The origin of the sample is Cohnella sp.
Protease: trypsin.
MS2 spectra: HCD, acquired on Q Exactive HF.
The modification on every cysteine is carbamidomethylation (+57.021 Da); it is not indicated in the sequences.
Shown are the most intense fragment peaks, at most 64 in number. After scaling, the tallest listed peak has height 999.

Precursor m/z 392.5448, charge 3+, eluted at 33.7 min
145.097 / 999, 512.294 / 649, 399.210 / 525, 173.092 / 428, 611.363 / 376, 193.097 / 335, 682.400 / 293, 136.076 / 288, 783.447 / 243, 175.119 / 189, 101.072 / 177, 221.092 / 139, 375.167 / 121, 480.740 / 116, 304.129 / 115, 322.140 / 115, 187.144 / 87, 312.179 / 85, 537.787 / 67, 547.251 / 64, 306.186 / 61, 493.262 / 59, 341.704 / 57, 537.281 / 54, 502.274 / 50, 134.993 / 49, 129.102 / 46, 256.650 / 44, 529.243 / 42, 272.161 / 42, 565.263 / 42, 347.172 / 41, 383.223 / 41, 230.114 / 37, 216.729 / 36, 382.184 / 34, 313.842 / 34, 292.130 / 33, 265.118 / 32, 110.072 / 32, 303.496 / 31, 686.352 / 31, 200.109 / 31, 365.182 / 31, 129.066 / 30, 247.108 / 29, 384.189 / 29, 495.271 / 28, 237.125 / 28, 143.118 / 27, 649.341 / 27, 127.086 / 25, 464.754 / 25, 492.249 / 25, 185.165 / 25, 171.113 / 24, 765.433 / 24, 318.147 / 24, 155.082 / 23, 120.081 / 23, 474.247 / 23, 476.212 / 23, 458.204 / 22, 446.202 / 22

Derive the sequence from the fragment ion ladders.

The neutral mass is 1174.613 Da for the 3+ precursor at m/z 392.5448.

Starting from water plus a proton (19.018), the y series reads from the C-terminus:
y1 175.119: +156.101 = R
y2 312.179: +137.060 = H
y3 399.210: +87.031 = S
y4 512.294: +113.084 = L/I
y5 611.363: +99.069 = V
y6 682.400: +71.037 = A
y7 783.447: +101.047 = T
Subtract the last y ion from the whole peptide (MH+): 392.17 = a gap (residues unknown)

From a start of one proton (1.007), the b ions read from the N-terminal end:
b2 173.092: +172.085 = a gap that may be A + T (this step gives no order)
b3 230.114: +57.022 = G
b 565.263: +335.149 = a gap (residues unknown)

From b 230.114, y 783.447 and the neutral mass: 163.07 = Y

So far the sequence reads [gap 172.085]GYTAVLSHR, with masses in place of the unread parts. L stands for leucine or isoleucine, which have the same mass.

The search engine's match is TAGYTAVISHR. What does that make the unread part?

Gap 172.085 -> TA (172.085)
Total: 1174.609 Da calculated, 1174.613 Da from the precursor.

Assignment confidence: near certain
Peak identities:
mz,ion
145.097,a2
512.294,y4
399.210,y3
173.092,b2
611.363,y5
193.097,internal-GY-CO
682.400,y6
136.076,imm Y
783.447,y7
175.119,y1
101.072,internal-AG-CO
221.092,internal-GY
375.167,b4-H2O
304.129,internal-GYT-H2O
322.140,internal-GYT
312.179,y2
537.787,y10++
547.251,b6-H2O
306.186,y5++
493.262,y9-H2O++
341.704,y6++
502.274,y9++
256.650,y4++
272.161,internal-TAV
565.263,b6
383.223,y7-H2O++
230.114,b3
382.184,y3-NH3
292.130,internal-AGY
265.118,internal-YT
110.072,imm H
200.109,y3++
129.066,internal-AG
247.108,internal-YT-H2O
495.271,y4-NH3
237.125,internal-YT-CO
143.118,internal-AV-CO
464.754,y8-H2O++
492.249,b10-H2O++
171.113,internal-AV
765.433,y7-H2O
155.082,b2-H2O
476.212,b5-H2O